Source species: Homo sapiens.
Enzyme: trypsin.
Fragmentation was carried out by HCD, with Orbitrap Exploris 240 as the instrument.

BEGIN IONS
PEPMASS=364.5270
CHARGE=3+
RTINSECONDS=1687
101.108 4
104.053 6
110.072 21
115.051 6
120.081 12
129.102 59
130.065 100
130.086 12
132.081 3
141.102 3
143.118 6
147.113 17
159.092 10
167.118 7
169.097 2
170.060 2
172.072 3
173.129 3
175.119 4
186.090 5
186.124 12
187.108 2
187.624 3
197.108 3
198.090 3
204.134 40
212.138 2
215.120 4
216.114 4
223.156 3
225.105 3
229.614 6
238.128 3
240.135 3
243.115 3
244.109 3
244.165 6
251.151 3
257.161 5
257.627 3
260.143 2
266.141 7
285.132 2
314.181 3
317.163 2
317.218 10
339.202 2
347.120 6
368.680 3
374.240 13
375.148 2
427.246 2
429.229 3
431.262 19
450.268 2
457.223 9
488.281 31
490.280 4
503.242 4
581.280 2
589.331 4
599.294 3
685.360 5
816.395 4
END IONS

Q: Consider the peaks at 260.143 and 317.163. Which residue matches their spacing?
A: Gap 57.020: glycine (G), residue mass 57.021.

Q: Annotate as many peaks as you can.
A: a1 at 101.108; imm M at 104.053; y1-H2O at 129.102; y1-NH3 at 130.086; y1 at 147.113; imm W at 159.092; GGG internal at 172.072; y2-H2O at 186.124; y2-NH3 at 187.108; y4^2+ at 187.624; y2 at 204.134; b2-NH3 at 243.115; b2 at 260.143; b3 at 317.163; y3 at 317.218; y4 at 374.240; MGW internal at 375.148; y5 at 431.262; y6 at 488.281; b4 at 503.242; y7 at 589.331

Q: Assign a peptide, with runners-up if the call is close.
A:
  KMGWTGGGLGK, probability 99%

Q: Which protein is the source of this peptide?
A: NF-kappa-B-repressing factor (NKRF, O15226), residues 561 to 571.

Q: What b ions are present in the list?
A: b2, b3 and b4.

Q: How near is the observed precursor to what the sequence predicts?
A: The error is -0.2 ppm relative to the theoretical m/z of 364.5271.

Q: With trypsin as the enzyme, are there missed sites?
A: 1 (after K1).